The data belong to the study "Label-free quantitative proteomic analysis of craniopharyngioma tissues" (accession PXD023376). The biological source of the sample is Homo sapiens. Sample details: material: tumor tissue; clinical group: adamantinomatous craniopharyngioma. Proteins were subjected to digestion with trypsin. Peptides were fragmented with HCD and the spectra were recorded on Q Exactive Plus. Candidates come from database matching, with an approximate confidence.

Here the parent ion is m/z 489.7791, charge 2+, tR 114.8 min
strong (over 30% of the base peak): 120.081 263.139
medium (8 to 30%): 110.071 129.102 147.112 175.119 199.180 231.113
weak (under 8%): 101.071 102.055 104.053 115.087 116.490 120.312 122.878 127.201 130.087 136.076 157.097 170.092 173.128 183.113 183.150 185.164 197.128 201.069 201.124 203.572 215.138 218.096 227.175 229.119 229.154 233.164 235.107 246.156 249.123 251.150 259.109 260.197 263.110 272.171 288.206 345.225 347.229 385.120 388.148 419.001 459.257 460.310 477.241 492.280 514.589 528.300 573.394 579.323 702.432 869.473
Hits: {"EFEIISLK": "99%"}
Modifications: none
Monoisotopic mass: 977.5433 Da
Matched intensity: 27%
Cleavages seen: 6 of 7
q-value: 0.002
Source protein: Nesprin-2 (SYNE2, Q8WXH0)
Protein positions: 1172-1179
Protein's organism: Homo sapiens
Measured neutral mass: 977.544 Da
Residues whose order the peaks leave open: E1-F2
Assigned peaks: a1 = 102.055, imm F = 120.081, y1-H2O = 129.102, y1-NH3 = 130.087, y1 = 147.112, a2 = 249.123, b2-H2O = 259.109, y2 = 260.197, y3 = 347.229, b3-H2O = 388.148, y4 = 460.310, y5 = 573.394, y6 = 702.432